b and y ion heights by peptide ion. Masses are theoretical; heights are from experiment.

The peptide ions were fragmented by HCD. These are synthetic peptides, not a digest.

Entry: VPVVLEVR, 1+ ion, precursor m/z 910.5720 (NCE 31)
175.119=50 = y1;
197.128=15 = b2;
274.187=100 = y2;
296.197=47 = b3;
395.265=31 = b4;
508.349=17 = b5;
637.392=54 = b6;
736.460=19 = b7

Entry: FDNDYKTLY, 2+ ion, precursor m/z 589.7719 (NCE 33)
182.081=100 = y1;
263.103=68 = b2;
295.165=17 = y2;
377.146=10 = b3;
396.213=2 = y3;
442.693=2 = b7 2+;
492.173=24 = b4;
524.308=36 = y4;
655.236=10 = b5;
687.371=28 = y5;
783.331=8 = b6;
802.398=15 = y6;
884.378=36 = b7;
916.441=20 = y7;
997.463=12 = b8;
1031.468=18 = y8

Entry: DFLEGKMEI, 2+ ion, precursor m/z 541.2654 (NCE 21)
132.102=73 = y1;
261.145=6 = y2;
263.103=97 = b2;
376.187=44 = b3;
392.185=4 = y3;
410.218=54 = y7 2+;
475.718=14 = b8 2+;
505.229=24 = b4;
520.280=3 = y4;
577.301=70 = y5;
706.344=90 = y6;
819.428=100 = y7;
821.386=13 = b7;
950.429=51 = b8

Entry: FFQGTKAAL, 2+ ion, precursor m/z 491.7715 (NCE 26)
132.102=25 = y1;
203.139=9 = y2;
274.176=2 = y3;
295.144=62 = b2;
344.703=25 = y7 2+;
390.706=4 = b7 2+;
402.271=8 = y4;
418.237=26 = y8 2+;
423.203=19 = b3;
426.224=5 = b8 2+;
480.224=2 = b4;
503.319=9 = y5;
560.340=100 = y6;
581.272=2 = b5;
688.399=83 = y7;
709.367=2 = b6;
780.404=11 = b7;
835.467=21 = y8;
851.441=19 = b8

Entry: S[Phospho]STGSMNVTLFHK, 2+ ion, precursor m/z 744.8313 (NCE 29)
147.113=34 = y1;
255.038=6 = b2;
284.172=66 = y2;
431.240=62 = y3;
495.265=4 = y8 2+;
538.781=7 = y9 2+;
544.324=39 = y4;
567.292=25 = y10 2+;
617.816=30 = y11 2+;
645.372=100 = y5;
858.483=91 = y7;
989.524=65 = y8;
1076.556=32 = y9;
1133.577=65 = y10

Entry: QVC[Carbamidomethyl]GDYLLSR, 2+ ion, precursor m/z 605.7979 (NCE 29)
175.119=8 = y1;
228.134=14 = b2;
262.151=19 = y2;
375.235=23 = y3;
388.165=2 = b3;
488.319=17 = y4;
492.234=26 = y8 2+;
541.769=2 = y9 2+;
651.382=36 = y5;
766.409=16 = y6;
823.431=63 = y7;
983.461=100 = y8;
1082.530=7 = y9